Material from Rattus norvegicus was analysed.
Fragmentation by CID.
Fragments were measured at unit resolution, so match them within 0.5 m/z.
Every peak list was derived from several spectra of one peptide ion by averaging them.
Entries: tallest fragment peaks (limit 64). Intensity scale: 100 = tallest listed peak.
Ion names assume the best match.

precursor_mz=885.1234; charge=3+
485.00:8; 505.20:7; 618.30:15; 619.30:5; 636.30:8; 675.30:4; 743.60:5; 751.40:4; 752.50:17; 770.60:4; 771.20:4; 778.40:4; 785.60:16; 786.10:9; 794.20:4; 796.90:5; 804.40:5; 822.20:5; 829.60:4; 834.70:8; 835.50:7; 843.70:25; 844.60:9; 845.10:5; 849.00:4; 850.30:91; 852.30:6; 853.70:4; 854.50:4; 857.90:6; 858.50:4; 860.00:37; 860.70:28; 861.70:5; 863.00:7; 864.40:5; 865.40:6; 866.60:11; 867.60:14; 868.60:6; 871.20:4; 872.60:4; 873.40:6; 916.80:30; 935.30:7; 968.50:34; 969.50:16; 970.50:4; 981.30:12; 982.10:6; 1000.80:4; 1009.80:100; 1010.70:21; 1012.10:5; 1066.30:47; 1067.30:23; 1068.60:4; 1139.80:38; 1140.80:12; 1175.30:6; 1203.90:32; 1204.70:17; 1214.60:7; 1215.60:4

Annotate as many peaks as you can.
y9^2 (485.00); b5-18 (505.20); b6-18 (618.30); b6-18 M+1 (619.30); b6 (636.30); b7-18 (675.30); b8 (822.20); b16^2 (843.70); y16^2 (860.00); y17^2 (916.80); b9 (935.30); y9 (968.50); y9 M+1 (969.50); y18^2 (981.30); y19^2 (1009.80); y20^2 (1066.30); y21^2 (1139.80); y22^2 (1175.30); y23^2 (1203.90); y11 (1214.60); y11 M+1 (1215.60)

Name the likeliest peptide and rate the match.
SC(+57.02)GAFLGELPNGHVFVPQNLQLGAK
Est. probability: 99%

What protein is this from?
Complement component receptor 1-like protein (Cr1l, Q63135), residues 293 to 317.

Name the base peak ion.
Assignment for m/z 1009.80: y19^2, i.e. the last 19 residues (GELPNGHVFVPQNLQLGAK), charge 2+.

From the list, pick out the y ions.
y9, y11, y16, y17, y18, y19, y20, y21, y22 and y23.